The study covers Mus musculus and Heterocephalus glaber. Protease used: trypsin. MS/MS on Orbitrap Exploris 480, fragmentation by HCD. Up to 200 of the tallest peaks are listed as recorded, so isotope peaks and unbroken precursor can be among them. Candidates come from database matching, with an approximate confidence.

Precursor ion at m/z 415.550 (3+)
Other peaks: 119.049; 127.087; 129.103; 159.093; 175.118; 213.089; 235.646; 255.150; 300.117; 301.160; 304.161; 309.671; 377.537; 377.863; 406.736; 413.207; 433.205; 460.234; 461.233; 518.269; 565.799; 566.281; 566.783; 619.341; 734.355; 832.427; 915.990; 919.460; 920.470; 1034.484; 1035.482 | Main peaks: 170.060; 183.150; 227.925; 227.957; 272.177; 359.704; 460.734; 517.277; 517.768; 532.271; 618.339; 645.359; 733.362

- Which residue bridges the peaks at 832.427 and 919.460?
  Subtraction gives 87.033, which matches the residue mass of serine (S) (87.032).

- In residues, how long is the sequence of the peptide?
  10 residues.

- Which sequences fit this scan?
  - LPDSVDWREK (prob. 0.99)

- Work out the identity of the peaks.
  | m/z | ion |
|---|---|
| 129.103 | y1-H2O |
| 159.093 | imm. W |
| 183.150 | a2 |
| 300.117 | internal PDS |
| 301.160 | y4-NH3++ |
| 309.671 | y4++ |
| 413.207 | b4 |
| 460.234 | y7++ |
| 566.281 | y9++ |
| 566.783 | y9++ 13C |
| 618.339 | y4 |
| 619.341 | y4 13C |
| 733.362 | y5 |
| 832.427 | y6 |
| 919.460 | y7 |
| 920.470 | y7 13C |
| 1034.484 | y8 |
| 1035.482 | y8 13C |